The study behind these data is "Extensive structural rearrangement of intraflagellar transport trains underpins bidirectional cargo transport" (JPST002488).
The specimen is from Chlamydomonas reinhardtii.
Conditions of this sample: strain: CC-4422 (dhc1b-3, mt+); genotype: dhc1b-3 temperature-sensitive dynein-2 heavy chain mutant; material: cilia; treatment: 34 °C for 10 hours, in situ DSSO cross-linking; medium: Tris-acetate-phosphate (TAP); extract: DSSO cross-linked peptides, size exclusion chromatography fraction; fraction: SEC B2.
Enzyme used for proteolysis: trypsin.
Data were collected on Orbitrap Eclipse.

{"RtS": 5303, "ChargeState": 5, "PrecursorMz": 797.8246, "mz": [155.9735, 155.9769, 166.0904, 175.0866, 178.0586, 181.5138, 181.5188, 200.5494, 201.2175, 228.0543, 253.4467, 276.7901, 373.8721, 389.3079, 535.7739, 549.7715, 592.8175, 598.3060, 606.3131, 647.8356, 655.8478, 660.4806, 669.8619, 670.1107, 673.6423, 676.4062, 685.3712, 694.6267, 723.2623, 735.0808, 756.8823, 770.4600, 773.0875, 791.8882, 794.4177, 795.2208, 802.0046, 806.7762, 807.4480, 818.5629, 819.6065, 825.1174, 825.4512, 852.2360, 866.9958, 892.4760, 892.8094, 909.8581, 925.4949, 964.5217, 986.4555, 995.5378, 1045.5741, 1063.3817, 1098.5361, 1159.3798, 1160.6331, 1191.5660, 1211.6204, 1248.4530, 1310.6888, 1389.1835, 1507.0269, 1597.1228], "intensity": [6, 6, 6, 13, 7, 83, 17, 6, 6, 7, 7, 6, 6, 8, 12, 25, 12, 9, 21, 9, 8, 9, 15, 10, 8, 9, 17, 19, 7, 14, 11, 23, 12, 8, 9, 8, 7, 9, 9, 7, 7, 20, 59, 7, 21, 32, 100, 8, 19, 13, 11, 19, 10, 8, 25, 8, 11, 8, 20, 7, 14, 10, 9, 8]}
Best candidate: MGGGPVRDTNLLVWGVDLVEEHLM[Oxidation]AFAGIPVRPPVAR [0.55]
Labelled peaks: 892.4760 [y24 3+], 1098.5361 [b11], 549.7715 [b11 2+], 606.3131 [b12 2+], 1211.6204 [b12], 925.4949 [y25 3+], 1310.6888 [b13], 794.4177 [precursor-NH3 5+], 655.8478 [b13 2+]